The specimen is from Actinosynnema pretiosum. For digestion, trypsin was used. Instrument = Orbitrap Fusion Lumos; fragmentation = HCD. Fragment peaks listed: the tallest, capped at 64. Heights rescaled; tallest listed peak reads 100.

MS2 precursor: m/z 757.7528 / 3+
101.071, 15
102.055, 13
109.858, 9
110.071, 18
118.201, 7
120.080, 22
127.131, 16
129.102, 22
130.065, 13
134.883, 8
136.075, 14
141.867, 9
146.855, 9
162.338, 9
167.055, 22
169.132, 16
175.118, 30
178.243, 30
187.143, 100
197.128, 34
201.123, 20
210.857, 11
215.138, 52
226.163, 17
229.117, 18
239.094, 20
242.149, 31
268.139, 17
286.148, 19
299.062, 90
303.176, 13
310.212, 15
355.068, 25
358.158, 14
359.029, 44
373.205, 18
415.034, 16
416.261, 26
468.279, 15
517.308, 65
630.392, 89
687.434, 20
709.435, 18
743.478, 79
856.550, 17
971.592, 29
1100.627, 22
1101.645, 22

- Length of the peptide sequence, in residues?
  The peptide has 20 residues.

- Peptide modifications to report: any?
  Modifications to report: none.

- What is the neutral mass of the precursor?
  2270.237 Da; that is (m/z − 1.00728) times 3.

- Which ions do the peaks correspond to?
  - y1, 175.118
- y2, 303.176
- y3, 416.261
- y4, 517.308
- y5, 630.392
- y6, 743.478
- y7, 856.550
- y8, 971.592
- y9, 1100.627
- b2, 215.138
- b4, 373.205
- y2-NH3, 286.148
- b2-H2O, 197.128
- b5-H2O, 468.279
- a2, 187.143
- int SL, 201.123
- int LD, 229.117
- int LQ, 242.149
- int IED, 358.158
- immonium Q, 101.071
- immonium E, 102.055

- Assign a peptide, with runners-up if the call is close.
  TIASLQLDDTIEDILITLQR
Confidence in the match: 99%

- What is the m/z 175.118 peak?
  m/z 175.118 corresponds to y1, i.e. the last residue (R), charge 1+.

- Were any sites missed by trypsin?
  Zero missed sites.

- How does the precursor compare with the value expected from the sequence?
  m/z (calc) = 757.7529; error = -0.2 ppm.

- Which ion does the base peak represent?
  That peak, m/z 187.143, is a2: the first 2 residues (TI), charge 1+, minus CO.